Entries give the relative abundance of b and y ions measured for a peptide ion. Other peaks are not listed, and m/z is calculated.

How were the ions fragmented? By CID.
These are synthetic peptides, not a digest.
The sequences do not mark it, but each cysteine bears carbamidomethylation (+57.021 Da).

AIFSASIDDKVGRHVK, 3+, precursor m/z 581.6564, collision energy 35
1) [185.128,4] (b2)
2) [246.181,1] (y2)
3) [270.174,1] (y4^2)
4) [332.197,2] (b3)
5) [348.219,1] (y6^2)
6) [383.240,1] (y3)
7) [412.267,2] (y7^2)
8) [419.229,1] (b4)
9) [469.780,2] (y8^2)
10) [490.266,1] (b5)
11) [524.769,1] (b10^2)
12) [527.294,1] (y9^2)
13) [539.341,1] (y4)
14) [574.303,1] (b11^2)
15) [577.298,1] (b6)
16) [596.363,1] (y5)
17) [627.352,9] (y11^2)
18) [662.870,10] (y12^2)
19) [690.382,1] (b7)
20) [695.431,1] (y6)
21) [706.386,45] (y13^2)
22) [749.394,4] (b14^2)
23) [779.920,100] (y14^2)
24) [798.928,3] (b15^2)
25) [805.409,1] (b8)
26) [823.526,1] (y7)
27) [836.462,1] (y15^2)
28) [920.436,1] (b9)
29) [938.553,1] (y8)
30) [1048.531,1] (b10)
31) [1253.696,1] (y11)

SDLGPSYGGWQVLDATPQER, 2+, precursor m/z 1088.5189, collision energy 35
1) [316.150,1] (b3)
2) [373.172,1] (b4)
3) [432.220,2] (y3)
4) [470.225,1] (b5)
5) [529.273,100] (y4)
6) [557.257,3] (b6)
7) [630.321,48] (y5)
8) [671.841,1] (y11^2)
9) [700.352,1] (y12^2)
10) [701.358,45] (y6)
11) [720.320,12] (b7)
12) [777.341,6] (b8)
13) [810.394,3] (y14^2)
14) [816.385,78] (y7)
15) [834.363,3] (b9)
16) [902.437,46] (y16^2)
17) [929.469,75] (y8)
18) [930.947,62] (y17^2)
19) [987.489,37] (y18^2)
20) [1020.442,14] (b10)
21) [1028.537,43] (y9)
22) [1148.501,13] (b11)
23) [1156.596,31] (y10)
24) [1247.569,31] (b12)
25) [1342.675,27] (y11)
26) [1360.653,33] (b13)
27) [1399.696,19] (y12)
28) [1456.718,73] (y13)
29) [1475.680,30] (b14)
30) [1546.717,25] (b15)
31) [1619.781,19] (y14)
32) [1647.765,54] (b16)
33) [1706.813,2] (y15)
34) [1803.866,3] (y16)
35) [1860.887,1] (y17)
36) [1872.876,2] (b18)

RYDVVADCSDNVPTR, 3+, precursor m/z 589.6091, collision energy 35
1) [175.119,2] (y1)
2) [187.113,2] (y3^2)
3) [218.103,1] (b3^2)
4) [267.637,1] (b4^2)
5) [276.167,4] (y2)
6) [293.669,1] (y5^2)
7) [317.171,2] (b5^2)
8) [351.182,1] (y6^2)
9) [352.690,2] (b6^2)
10) [373.219,65] (y3)
11) [394.698,2] (y7^2)
12) [410.203,5] (b7^2)
13) [435.199,4] (b3)
14) [472.288,6] (y4)
15) [490.219,7] (b8^2)
16) [532.227,7] (y9^2)
17) [534.267,5] (b4)
18) [567.746,7] (y10^2)
19) [586.331,1] (y5)
20) [617.280,2] (y11^2)
21) [633.336,11] (b5)
22) [648.270,17] (b11^2)
23) [666.814,5] (y12^2)
24) [697.804,100] (b12^2)
25) [701.358,5] (y6)
26) [704.373,7] (b6)
27) [724.328,2] (y13^2)
28) [746.330,6] (b13^2)
29) [788.390,6] (y7)
30) [796.854,2] (b14^2)
31) [819.400,5] (b7)
32) [948.420,2] (y8)
33) [979.430,2] (b8)
34) [1063.447,1] (y9)
35) [1066.462,2] (b9)
36) [1134.484,1] (y10)
37) [1181.489,1] (b10)
38) [1295.532,1] (b11)